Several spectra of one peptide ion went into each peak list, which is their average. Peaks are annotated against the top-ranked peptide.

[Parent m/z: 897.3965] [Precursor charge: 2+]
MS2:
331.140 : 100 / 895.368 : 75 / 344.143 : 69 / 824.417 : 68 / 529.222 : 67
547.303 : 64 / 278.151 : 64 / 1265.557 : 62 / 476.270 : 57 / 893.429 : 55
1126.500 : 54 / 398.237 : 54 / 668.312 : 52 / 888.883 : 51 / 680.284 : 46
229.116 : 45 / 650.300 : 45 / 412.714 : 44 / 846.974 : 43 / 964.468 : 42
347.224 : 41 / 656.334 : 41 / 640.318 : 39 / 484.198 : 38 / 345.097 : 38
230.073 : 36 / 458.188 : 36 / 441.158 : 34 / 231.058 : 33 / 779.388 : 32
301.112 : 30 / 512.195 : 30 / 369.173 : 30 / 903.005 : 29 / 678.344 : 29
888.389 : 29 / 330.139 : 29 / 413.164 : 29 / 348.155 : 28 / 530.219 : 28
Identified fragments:
347.224 → y3
476.270 → y4
547.303 → y5
678.344 → y6
779.388 → y7
893.429 → y8
964.468 → y9
1265.557 → y12
229.116 → b2
344.143 → b3
458.188 → b4
529.222 → b5
441.158 → b4-NH3
512.195 → b5-NH3
888.389 → parent-H2O++
888.883 → parent-NH3++
230.073 → internal DN
231.058 → internal DD
301.112 → internal DNA
345.097 → internal DDN
530.219 → b5 M+1
Likeliest peptide: LDDNAGDEANTMAETVK, confident
Elemental formula: C71H116N20O32S; Stretches of unproven order: L1-D2, G6-E8, T15-K17

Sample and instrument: This one is from Zea mays. Fragmented using CID.